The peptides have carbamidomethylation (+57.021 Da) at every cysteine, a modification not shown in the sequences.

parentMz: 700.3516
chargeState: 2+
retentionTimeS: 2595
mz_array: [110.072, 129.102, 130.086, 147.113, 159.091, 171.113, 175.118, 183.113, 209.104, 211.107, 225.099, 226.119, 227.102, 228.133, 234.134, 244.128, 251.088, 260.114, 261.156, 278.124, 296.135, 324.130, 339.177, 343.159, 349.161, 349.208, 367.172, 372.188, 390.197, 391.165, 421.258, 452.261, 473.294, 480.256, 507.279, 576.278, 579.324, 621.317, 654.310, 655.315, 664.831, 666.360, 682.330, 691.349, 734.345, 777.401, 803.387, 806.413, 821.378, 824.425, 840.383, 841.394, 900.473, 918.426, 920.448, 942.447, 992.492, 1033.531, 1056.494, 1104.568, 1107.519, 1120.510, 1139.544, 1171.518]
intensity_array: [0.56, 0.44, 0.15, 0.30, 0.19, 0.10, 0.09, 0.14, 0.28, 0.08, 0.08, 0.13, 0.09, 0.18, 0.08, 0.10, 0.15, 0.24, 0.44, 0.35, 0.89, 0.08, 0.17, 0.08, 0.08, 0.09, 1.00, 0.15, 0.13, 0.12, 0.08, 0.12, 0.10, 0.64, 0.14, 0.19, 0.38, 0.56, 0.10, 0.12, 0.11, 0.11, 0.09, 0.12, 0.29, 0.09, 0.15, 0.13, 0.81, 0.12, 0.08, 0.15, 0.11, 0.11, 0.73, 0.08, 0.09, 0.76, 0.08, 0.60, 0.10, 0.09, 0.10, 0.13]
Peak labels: imm(H) 110.072; y1-H2O 129.102; y1-NH3 130.086; y1 147.113; imm(W) 159.091; internal HA 209.104; internal SH 225.099; y2-NH3 244.128; y2 261.156; b3-H2O 278.124; b3 296.135; a4 339.177; b4-H2O 349.161; b4 367.172; y3-H2O 372.188; y3 390.197; internal HALV 421.258; a5 452.261; b5 480.256; y4 576.278; b6 579.324; y11(2+) 621.317; y12(2+) 664.831; b7 666.360; p-H2O(2+) 691.349; y6 734.345; b9-H2O 806.413; y7 821.378; b9 824.425; y8 920.448; b10-H2O 992.492; y9 1033.531; y10 1104.568; b11 1139.544
Top candidate: ASHALVSGTWENK
Confidence: high
Alternative assignments: n/a
Mods: none
Monoisotopic mass: 1398.6892 Da
Explained intensity: 77%
Bond coverage: 11 of 12
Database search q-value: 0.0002
From protein: B-1,4-endoglucanase (PBR_0368, D8DY19)
Taxon: Segatella baroniae
Precursor neutral mass: 1398.689 Da
Residues whose order the peaks leave open: G8-T9

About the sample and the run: The sample originates from Segatella baroniae B14. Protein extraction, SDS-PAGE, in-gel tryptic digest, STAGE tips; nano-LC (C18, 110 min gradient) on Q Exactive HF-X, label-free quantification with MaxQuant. Sample details: strain: B14; material: cells; medium: M2-B. The digestion used trypsin. The spectra were recorded with HCD fragmentation.